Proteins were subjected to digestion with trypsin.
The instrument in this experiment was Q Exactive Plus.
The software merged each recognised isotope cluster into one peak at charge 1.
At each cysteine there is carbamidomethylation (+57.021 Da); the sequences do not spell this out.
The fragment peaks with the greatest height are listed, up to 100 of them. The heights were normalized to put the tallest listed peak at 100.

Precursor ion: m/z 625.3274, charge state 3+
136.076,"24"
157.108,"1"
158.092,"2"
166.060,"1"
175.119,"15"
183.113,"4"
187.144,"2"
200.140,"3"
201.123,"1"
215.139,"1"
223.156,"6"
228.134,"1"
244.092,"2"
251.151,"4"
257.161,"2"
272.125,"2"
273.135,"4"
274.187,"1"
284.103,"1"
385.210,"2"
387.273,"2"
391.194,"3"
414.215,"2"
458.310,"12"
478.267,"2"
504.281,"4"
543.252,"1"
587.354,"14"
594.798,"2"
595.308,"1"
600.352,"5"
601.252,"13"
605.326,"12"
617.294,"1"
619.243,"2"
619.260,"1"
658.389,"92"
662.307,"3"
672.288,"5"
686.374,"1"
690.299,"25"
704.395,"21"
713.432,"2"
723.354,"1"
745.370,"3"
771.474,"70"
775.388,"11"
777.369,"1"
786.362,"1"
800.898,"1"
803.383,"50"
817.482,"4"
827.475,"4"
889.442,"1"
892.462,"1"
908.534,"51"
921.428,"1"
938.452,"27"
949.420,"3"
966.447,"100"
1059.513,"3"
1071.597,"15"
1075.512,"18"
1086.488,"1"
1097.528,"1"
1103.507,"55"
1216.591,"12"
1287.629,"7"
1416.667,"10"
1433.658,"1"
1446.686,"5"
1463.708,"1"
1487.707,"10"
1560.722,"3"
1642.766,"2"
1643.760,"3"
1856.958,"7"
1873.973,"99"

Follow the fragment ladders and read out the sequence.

The neutral mass is 1872.960 Da for the 3+ precursor at m/z 625.3274.

Series: y; read from: C-terminus; start: water plus a proton (19.018):
y1 175.119: +156.101 = R
y2 274.187: +99.068 = V
y3 387.273: +113.086 = L/I
y4 458.310: +71.037 = A
y5 587.354: +129.044 = E
y6 658.389: +71.035 = A
y7 771.474: +113.085 = L/I
y8 908.534: +137.060 = H
y9 1071.597: +163.063 = Y
From: last y ion; to: whole peptide (MH+); difference: 802.37 = an unresolved gap

b ions: N-terminus first, starting mass one proton (1.007):
b(n) 619.260: +618.253 = an unresolved gap
b(n) 690.299: +71.039 = A
b(n) 803.383: +113.084 = L/I
b(n) 966.447: +163.064 = Y
b(n) 1103.507: +137.060 = H
b(n) 1216.591: +113.084 = L/I
b(n) 1287.629: +71.038 = A
b(n) 1416.667: +129.038 = E
b(n) 1487.707: +71.040 = A
How far from the last b ion to MH+ minus water? 368.25 = an unresolved gap

Sequence with mass gaps: <618.253>ALYHLAEALVR. L stands for leucine or isoleucine, which have the same mass.

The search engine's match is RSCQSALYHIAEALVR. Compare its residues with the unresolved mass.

618.253 = RSC[Carbamidomethyl]QS (calculated 618.254)
Its calculated mass is 1872.963 Da, and the precursor gives 1872.960.

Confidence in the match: high
What each peak is: 175.119 y1, 274.187 y2, 387.273 y3, 458.310 y4, 587.354 y5, 658.389 y6, 771.474 y7, 908.534 y8, 1071.597 y9, 619.260 b5, 690.299 b6, 803.383 b7, 966.447 b8, 1103.507 b9, 1216.591 b10, 1287.629 b11, 1416.667 b12, 1487.707 b13, 800.898 b14^2, 157.108 y1-H2O, 158.092 y1-NH3, 257.161 y2-NH3, 601.252 b5-H2O, 672.288 b6-H2O, 786.362 b7-NH3, 949.420 b8-NH3, 1086.488 b9-NH3, 543.252 b9-H2O^2, 662.307 a6, 775.388 a7, 938.452 a8, 1075.512 a9, 1873.973 prec, 223.156 HI-CO internal, 251.151 HI internal, 272.125 AEA internal, 385.210 IAEA internal, 414.215 LYH internal, 136.076 immonium Y